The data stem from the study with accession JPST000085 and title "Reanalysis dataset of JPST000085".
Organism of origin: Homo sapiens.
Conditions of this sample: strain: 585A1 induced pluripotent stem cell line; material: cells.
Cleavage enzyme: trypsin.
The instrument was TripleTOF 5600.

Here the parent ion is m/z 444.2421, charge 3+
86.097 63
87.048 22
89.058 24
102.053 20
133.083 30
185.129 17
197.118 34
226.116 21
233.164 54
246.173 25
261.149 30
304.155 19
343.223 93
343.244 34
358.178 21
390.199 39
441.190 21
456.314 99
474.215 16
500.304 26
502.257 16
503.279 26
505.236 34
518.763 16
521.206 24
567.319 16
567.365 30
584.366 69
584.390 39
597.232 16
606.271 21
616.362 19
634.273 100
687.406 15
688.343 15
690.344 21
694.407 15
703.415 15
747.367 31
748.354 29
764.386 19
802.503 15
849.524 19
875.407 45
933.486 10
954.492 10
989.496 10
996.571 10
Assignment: FIEDELQIPVK
Chance of being right: 80%
Not ruled out: anything else (confidence 20%)
Measured neutral mass: 1329.704 Da
Peaks accounted for: 456.314 [y4+]; 584.366 [y5+]; 390.199 [b3+]; 505.236 [b4+]; 634.273 [b5+]; 747.367 [b6+]; 875.407 [b7+]; 233.164 [a2+]; 606.271 [a5+]; 86.097 [immonium L/I]; 102.053 [immonium E]